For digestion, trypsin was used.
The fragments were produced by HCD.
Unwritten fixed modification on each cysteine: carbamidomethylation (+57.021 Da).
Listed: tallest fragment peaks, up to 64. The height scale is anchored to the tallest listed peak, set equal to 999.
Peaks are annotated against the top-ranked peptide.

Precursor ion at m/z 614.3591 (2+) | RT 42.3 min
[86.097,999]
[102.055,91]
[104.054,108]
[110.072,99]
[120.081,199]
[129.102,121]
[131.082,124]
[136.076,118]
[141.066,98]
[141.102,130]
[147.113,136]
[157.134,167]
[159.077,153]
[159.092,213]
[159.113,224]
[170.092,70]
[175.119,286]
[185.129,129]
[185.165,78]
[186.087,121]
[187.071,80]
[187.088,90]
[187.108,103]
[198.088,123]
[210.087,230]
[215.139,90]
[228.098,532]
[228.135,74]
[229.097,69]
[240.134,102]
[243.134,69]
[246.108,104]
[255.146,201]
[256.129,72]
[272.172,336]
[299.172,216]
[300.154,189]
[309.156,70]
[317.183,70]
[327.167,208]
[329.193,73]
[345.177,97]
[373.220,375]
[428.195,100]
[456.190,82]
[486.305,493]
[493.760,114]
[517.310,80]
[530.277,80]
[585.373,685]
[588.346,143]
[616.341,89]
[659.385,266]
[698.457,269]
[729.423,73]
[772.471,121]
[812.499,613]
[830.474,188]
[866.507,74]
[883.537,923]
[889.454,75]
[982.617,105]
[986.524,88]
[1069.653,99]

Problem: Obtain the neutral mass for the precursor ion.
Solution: Neutral mass: 1226.704 Da; formula: (m/z − 1.00728) × 2.

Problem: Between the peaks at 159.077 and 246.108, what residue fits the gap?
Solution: They sit 87.031 apart, and that matches serine (S) (residue mass 87.032).

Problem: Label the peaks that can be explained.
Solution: {"y1 +R": 175.119, "y2 +P": 272.172, "y3 +T": 373.220, "y4 +L": 486.305, "y5 +V": 585.373, "y6 +L": 698.457, "y7 +N": 812.499, "y8 +A": 883.537, "b2 +AS": 159.077, "b3 +S": 246.108, "b4 +V": 345.177, "y2-NH3": 255.146, "y8-NH3": 866.507, "b2-H2O": 141.066, "b3-H2O": 228.098, "b4-H2O": 327.167, "a2": 131.082, "a4": 317.183, "SV-CO internal": 159.113, "AN internal": 186.087, "SV internal": 187.108, "LT internal": 215.139, "NL internal": 228.135, "ANL internal": 299.172, "imm L/I": 86.097}

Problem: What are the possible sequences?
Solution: ASSVANLVLTPR
Estimated probability: 0.99

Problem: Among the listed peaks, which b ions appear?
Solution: b2, b3 and b4.

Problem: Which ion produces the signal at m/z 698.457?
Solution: m/z 698.457, ion y6, the last 6 residues (LVLTPR), charge 1+.